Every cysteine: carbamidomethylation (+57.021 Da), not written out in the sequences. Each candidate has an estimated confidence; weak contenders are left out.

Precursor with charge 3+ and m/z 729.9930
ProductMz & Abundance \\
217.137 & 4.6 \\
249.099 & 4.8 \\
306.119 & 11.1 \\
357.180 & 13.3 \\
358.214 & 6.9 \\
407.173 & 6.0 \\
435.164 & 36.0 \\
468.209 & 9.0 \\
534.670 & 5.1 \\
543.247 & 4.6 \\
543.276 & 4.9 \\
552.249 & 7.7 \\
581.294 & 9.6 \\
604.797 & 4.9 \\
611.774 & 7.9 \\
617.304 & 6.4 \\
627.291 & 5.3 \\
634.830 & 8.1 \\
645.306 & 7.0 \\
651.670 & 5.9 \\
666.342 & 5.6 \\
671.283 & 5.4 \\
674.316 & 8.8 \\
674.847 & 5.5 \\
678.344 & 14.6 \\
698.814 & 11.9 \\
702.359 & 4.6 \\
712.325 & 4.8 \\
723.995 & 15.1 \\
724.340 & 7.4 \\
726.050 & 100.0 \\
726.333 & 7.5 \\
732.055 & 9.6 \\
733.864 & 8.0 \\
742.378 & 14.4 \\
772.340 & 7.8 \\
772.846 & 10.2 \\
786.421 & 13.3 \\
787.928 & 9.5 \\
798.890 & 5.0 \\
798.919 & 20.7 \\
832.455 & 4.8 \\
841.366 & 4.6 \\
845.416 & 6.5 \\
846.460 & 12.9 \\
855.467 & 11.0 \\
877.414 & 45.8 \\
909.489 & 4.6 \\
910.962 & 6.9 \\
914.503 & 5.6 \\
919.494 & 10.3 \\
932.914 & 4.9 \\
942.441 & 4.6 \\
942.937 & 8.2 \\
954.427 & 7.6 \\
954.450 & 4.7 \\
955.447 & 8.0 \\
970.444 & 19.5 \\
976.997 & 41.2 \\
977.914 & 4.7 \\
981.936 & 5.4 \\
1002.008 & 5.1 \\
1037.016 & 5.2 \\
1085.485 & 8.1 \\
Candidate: [Gln->pyro-Glu]-QHGEPLFSSHMLDFSEESK
Confidence: 0.99
Chemical formula: C96H138N24O33S | Precursor mass error: -0.3 ppm | Explained intensity: 36% | Bonds covered: 11 of 18 | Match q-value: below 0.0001 | Precursor neutral mass: 2186.957 Da | Residues the ladder does not order: Q1-H2, P5-L6, F14-E17, S18-K19
Annotation:
877.414: y15^2
435.164: b4
970.444: y17^2
723.995: p-H2O^3
698.814: y12^2
306.119: b3
772.846: y13^2 iso1
674.316: b12^2
1085.485: y9
611.774: y10^2
772.340: y13^2
552.249: b10^2
726.333: y6
645.306: b6
358.214: internal PLF
617.304: a6
627.291: b6-H2O
932.914: y16-H2O^2
249.099: b2
954.450: y8
977.914: b17^2
841.366: y7
543.247: y9^2

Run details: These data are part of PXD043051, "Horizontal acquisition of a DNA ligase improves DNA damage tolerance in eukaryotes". organism=Adineta vaga. Experimental condition: material: whole animal soluble protein extract. The proteins were cleaved with trypsin. Which instrument? timsTOF Pro.